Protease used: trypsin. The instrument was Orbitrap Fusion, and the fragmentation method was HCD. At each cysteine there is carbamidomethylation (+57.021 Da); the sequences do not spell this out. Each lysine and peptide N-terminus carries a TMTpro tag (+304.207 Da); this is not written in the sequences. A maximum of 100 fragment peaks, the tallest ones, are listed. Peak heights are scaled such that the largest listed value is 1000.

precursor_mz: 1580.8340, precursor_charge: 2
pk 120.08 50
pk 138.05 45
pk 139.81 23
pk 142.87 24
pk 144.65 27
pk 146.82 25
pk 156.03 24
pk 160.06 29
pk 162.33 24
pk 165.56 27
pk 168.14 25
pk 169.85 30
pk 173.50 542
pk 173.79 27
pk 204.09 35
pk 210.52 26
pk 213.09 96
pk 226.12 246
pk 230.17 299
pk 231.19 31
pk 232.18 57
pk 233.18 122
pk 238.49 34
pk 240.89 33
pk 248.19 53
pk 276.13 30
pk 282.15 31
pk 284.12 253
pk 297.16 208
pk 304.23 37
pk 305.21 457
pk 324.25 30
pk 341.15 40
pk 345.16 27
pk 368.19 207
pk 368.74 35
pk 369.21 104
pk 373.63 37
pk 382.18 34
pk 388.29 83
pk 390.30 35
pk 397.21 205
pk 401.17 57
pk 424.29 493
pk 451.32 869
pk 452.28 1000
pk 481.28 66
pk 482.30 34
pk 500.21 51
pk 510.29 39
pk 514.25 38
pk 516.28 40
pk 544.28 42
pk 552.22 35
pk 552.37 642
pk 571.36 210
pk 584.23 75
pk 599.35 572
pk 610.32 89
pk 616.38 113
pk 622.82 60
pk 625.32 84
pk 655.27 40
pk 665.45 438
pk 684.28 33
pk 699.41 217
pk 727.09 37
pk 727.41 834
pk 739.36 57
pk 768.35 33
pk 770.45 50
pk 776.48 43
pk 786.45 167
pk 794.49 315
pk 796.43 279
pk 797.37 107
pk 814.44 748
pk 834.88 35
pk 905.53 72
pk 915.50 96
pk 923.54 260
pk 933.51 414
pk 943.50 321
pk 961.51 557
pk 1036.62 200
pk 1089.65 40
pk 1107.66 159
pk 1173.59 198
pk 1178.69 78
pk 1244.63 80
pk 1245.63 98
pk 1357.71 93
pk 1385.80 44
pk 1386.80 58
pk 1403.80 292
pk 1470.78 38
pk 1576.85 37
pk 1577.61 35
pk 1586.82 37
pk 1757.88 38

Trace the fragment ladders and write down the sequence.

For precursor m/z 1580.8340 and charge 2+: neutral mass 3159.653 Da.

y ladder, read from the C-terminal end, beginning with water plus a proton (19.018):
y1 451.32: +432.30 = K(+304.21)
y2 552.37: +101.05 = T
y3 665.45: +113.08 = L/I
y4 794.49: +129.04 = E
y5 923.54: +129.05 = E
y6 1036.62: +113.08 = L/I
y7 1107.66: +71.04 = A
y8 1178.69: +71.03 = A
y10 1403.80: +225.11 = tentatively P + Q, order unknown
The whole peptide (MH+) lies 1756.86 above the last y ion, matching a stretch of undetermined residues

The b ions, taken from the N-terminus, build up from a proton (1.007):
b1 452.28: +451.27 = F with the terminal +304.21
b2 599.35: +147.07 = F
b3 727.41: +128.06 = Q
b4 814.44: +87.03 = S
b5 961.51: +147.07 = F
b7 1173.59: +212.08 = tentatively D + P, order unknown
b8 1244.63: +71.04 = A
b9 1357.71: +113.08 = L/I
b10 1470.78: +113.07 = L/I

Across the two ladders, b 1470.78 to the complement of y 1403.80: 287.09 = a stretch of undetermined residues

Sequence with mass gaps: FFQSF(212.08 Da)ALL(287.09 Da)(225.11 Da)AALEELTK. L = Leu or Ile.

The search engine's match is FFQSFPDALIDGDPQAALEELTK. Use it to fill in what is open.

The gap of 212.08 is PD, calculated 212.080.
The gap of 287.09 is DGD, calculated 287.075.
The gap of 225.11 is PQ, calculated 225.111.
The whole peptide comes to 3159.663 Da, against 3159.653 measured.

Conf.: confident
Assigned peaks:
452.28  b1
451.32  y1
727.41  b3
814.44  b4
552.37  y2
599.35  b2
961.51  b5
424.29  a1
305.21  cleaved tag
665.45  y3
933.51  a5
943.50  b5-H2O
794.49  y4
1403.80  y10
796.43  b4-H2O
923.54  y5
284.12  PDA internal
226.12  PQ internal
699.41  a3
571.36  a2
297.16  PQA internal
368.19  PQAA internal
397.21  PDAL internal
1036.62  y6
1173.59  b7
786.45  a4
1107.66  y7
1245.63  b8 isotope
213.09  PD internal
1357.71  b9
610.32  PQAALE internal
625.32  PDALID internal
1244.63  b8
1178.69  y8
905.53  y5-H2O
481.28  PQAAL internal
1386.80  y10-H2O isotope
401.17  IDGD internal
120.08  imm F
1385.80  y10-H2O
776.48  y4-H2O
341.15  DPQ internal
1089.65  y7-H2O
510.29  PDALI internal
1470.78  b10
1757.88  b13
276.13  FQ internal